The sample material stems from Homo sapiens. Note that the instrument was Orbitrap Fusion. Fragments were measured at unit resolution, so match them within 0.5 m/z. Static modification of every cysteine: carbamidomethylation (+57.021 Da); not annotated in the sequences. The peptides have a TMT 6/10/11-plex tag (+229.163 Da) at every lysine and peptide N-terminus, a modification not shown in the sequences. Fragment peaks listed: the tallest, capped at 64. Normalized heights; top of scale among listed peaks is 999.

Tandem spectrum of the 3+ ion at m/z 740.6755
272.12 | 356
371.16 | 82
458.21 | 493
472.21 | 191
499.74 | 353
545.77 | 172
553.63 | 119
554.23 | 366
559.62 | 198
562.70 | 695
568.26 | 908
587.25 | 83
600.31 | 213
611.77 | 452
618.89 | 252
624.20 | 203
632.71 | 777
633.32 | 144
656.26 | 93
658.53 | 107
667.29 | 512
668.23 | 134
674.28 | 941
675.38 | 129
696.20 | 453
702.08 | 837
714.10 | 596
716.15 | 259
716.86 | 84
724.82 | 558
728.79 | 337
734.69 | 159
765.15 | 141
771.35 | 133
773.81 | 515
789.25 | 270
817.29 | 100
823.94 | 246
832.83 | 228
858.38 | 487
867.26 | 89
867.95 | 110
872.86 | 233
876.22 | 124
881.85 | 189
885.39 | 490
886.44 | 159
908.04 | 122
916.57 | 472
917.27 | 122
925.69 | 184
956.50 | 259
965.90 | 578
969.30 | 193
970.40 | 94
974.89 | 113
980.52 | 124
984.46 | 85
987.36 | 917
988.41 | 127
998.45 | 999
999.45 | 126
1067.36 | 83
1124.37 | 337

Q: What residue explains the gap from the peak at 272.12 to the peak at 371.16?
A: A difference of 99.04 is observed; it matches valine (V), residue mass 99.07.

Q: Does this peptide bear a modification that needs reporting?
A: Yes. On the peptide: phosphorylation on S10.

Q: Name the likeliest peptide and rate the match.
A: EIQNGNLHES(ph)DSESVPR
Match probability: 0.98

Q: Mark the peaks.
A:
mz,ion
272.12,y2
371.16,y3
458.21,y4
472.21,b2
562.70,y10-H3PO4++
568.26,b8++
587.25,y5
600.31,b3
611.77,y10++
632.71,b9++
656.26,y6-H2O
667.29,b10-H3PO4++
674.28,y6
675.38,y6 13C
716.15,b10++ or y12-H2O++
724.82,b11-H3PO4++
734.69,p-H2O+++
771.35,b5
773.81,b11++
789.25,y7
817.29,b12++
832.83,b13-H3PO4++
872.86,b13-H2O++
881.85,b13++
885.39,b6
886.44,b6 13C
965.90,b15-H2O++
974.89,b15++ or b16-H3PO4++
980.52,b7-H2O
998.45,b7
999.45,b7 13C
1067.36,y9-H2O

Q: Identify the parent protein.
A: Kinectin (KTN1, Q86UP2), residues 66 to 82.

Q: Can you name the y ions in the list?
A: y2, y3, y4, y5, y6, y7 and y10.